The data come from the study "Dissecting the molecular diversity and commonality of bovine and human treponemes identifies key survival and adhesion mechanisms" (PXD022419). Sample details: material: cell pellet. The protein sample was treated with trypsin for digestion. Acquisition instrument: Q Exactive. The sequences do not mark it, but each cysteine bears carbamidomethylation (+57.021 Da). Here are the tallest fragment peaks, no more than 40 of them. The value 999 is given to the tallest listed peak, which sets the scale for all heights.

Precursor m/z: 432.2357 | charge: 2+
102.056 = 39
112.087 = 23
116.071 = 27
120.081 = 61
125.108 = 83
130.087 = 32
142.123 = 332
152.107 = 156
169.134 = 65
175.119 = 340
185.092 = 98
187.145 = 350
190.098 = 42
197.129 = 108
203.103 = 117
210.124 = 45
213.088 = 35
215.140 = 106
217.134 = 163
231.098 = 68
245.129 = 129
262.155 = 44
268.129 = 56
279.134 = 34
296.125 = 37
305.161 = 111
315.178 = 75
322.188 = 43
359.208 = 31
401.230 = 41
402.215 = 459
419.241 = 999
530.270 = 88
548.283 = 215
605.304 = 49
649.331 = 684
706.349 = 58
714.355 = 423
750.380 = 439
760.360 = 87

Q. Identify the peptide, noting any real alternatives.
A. LTTEPFR
Confidence: 99%
Competing matches: none found

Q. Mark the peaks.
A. [(102.06, "immonium E"), (112.09, "immonium R-NH3"), (120.08, "immonium F"), (175.12, "y1"), (185.09, "internal TT-H2O"), (187.15, "a2"), (197.13, "b2-H2O"), (203.10, "internal TT"), (213.09, "internal TE-H2O"), (215.14, "b2"), (217.13, "internal PF-CO"), (231.10, "internal TE"), (245.13, "internal PF"), (305.16, "y2-NH3"), (322.19, "y2"), (401.23, "y3-H2O"), (402.22, "y3-NH3"), (419.24, "y3"), (530.27, "y4-H2O"), (548.28, "y4"), (649.33, "y5"), (750.38, "y6")]

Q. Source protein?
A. Protein-export membrane protein SecF (secF, A0AA87NSH6, Treponema medium), residues 136 to 142.

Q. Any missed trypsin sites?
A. No missed sites.